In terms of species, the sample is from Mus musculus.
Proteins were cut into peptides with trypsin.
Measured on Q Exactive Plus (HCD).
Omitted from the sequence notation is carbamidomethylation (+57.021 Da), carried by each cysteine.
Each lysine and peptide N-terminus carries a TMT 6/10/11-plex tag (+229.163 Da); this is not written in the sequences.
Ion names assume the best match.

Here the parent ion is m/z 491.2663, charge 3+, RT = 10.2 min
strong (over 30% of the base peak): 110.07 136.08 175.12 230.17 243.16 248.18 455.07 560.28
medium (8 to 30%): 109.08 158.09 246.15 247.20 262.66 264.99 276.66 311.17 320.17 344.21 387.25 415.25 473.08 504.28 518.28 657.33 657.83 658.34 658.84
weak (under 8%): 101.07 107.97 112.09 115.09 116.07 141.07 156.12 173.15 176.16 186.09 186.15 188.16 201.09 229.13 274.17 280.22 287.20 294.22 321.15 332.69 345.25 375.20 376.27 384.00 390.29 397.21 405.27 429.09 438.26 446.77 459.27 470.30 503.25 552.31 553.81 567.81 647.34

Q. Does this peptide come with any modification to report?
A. None.

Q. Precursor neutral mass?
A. From (m/z − 1.00728) × 3 we get 1470.777 Da.

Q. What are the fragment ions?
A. 175.12: y1 +R | 294.22: b1²⁺ +K | 438.26: b3²⁺ +QC | 518.28: b4²⁺ +C | 567.81: b5²⁺ +V | 158.09: y1-NH3 | 320.17: y2-H2O | 321.15: y2-NH3 | 101.07: imm(Q) | 112.09: imm(R-NH3) | 136.08: imm(Y) | 230.17: tag ion

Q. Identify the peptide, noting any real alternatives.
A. KQCCVYR, 95%

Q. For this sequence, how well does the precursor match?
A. The computed m/z is 491.2686; the error is therefore -4.8 ppm.

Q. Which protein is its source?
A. Histone-lysine N-methyltransferase 2B (Kmt2b, O08550), residues 1002 to 1008; it is shared, with other genes numbering 1.

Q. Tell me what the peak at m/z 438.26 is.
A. The ion b3²⁺ gives the peak at m/z 438.26; it corresponds to the first 3 residues (KQC), charge 2+.